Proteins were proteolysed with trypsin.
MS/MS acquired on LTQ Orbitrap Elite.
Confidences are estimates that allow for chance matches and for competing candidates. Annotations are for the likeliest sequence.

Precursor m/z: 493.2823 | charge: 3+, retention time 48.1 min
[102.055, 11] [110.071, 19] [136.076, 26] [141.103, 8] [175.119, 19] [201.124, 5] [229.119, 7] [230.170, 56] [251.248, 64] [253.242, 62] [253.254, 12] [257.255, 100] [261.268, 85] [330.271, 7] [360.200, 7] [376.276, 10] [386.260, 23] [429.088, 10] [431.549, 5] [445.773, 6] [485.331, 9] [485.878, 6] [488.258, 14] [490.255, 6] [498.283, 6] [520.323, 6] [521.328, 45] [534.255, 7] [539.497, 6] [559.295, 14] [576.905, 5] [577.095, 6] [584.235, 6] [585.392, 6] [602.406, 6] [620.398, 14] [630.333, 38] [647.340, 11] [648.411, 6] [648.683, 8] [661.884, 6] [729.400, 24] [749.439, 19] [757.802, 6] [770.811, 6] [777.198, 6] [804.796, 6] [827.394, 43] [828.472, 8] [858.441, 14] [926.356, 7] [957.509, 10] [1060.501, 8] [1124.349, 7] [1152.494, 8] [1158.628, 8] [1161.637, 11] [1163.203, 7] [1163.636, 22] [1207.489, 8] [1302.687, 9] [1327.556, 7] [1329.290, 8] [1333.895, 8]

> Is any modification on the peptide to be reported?
Yes. Modification(s): a TMT 6/10/11-plex tag on K2.

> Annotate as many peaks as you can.
175.119 (y1) | 360.200 (y3) | 488.258 (y4) | 559.295 (y5) | 630.333 (y6) | 729.400 (y7) | 858.441 (y8) | 957.509 (y9) | 521.328 (b2) | 620.398 (b3) | 749.439 (b4) | 102.055 (immonium E) | 136.076 (immonium Y) | 230.170 (cleaved tag)

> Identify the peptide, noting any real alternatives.
YK[TMT6plex]VEVAAQANR [confident, 99%]